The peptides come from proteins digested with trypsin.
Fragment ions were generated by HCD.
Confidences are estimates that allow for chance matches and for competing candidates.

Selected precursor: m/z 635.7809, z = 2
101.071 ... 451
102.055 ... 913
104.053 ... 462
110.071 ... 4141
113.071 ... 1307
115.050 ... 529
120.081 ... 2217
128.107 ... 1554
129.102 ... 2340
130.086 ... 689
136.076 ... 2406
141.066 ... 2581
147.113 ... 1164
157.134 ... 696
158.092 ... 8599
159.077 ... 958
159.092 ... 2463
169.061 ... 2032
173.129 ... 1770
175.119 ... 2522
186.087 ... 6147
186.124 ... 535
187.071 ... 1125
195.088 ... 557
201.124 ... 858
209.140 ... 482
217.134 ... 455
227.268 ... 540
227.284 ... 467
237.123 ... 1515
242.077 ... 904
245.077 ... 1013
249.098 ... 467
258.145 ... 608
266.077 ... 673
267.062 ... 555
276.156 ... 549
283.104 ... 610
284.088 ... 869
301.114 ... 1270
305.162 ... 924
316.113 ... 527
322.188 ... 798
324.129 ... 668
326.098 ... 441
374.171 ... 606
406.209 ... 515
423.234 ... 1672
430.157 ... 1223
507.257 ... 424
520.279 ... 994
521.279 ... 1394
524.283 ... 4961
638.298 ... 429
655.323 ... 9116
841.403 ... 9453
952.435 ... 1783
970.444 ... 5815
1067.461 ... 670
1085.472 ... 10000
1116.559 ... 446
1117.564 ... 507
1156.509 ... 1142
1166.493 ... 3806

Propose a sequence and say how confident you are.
{"NADEWMTTFR": "99%"}

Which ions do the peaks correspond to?
102.055: Imm-E
104.053: Imm-M
120.081: Imm-F
158.092: a2
159.077: internal AD-CO
159.092: Imm-W
169.061: b2-NH3
175.119: y1
186.087: b2
187.071: internal AD
245.077: internal DE
283.104: b3-H2O
284.088: b3-NH3
301.114: b3
305.162: y2-NH3
316.113: internal ADE
322.188: y2
406.209: y3-NH3
423.234: y3
430.157: b4
507.257: y4-NH3
524.283: y4
638.298: y5-NH3
655.323: y5
841.403: y6
952.435: y7-H2O
970.444: y7
1067.461: y8-H2O
1085.472: y8
1156.509: y9

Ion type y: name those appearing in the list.
y1, y2, y3, y4, y5, y6, y7, y8 and y9.